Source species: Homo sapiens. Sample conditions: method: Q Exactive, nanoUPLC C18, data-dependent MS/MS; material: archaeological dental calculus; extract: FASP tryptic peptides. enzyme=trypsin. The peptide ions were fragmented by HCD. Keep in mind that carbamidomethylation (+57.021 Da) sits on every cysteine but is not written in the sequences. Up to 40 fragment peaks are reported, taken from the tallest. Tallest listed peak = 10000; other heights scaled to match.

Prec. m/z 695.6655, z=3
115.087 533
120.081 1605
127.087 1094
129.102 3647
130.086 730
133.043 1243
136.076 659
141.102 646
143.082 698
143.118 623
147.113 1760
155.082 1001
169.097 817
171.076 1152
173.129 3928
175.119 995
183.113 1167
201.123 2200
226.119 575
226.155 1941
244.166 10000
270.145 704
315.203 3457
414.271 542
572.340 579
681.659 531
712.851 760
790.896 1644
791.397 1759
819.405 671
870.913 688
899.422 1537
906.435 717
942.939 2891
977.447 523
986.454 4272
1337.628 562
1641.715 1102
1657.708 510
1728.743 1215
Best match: ISSGCGVTRNFSSCSAVAPK - high
PTMs: only the fixed ones
Theoretical neutral mass: 2083.9779 Da
Error: -1.6 ppm
Explained intensity: 82%
Bond coverage: 13 of 19
Measured neutral mass: 2083.975 Da
Identified fragments:
244.166 → y2
986.454 → y19++
173.129 → a2
129.102 → y1-H2O
315.203 → y3
942.939 → y18++
201.123 → b2
226.155 → y2-H2O
147.113 → y1
791.397 → y15++ iso1
790.896 → y15++
120.081 → imm F
899.422 → y17++
133.043 → imm C(cam)
183.113 → b2-H2O
169.097 → int. AP
712.851 → y13++
130.086 → y1-NH3
906.435 → y9
270.145 → b3-H2O
870.913 → y16++
819.405 → y8
141.102 → int. AP-CO
572.340 → y6
414.271 → y4
977.447 → y19-H2O++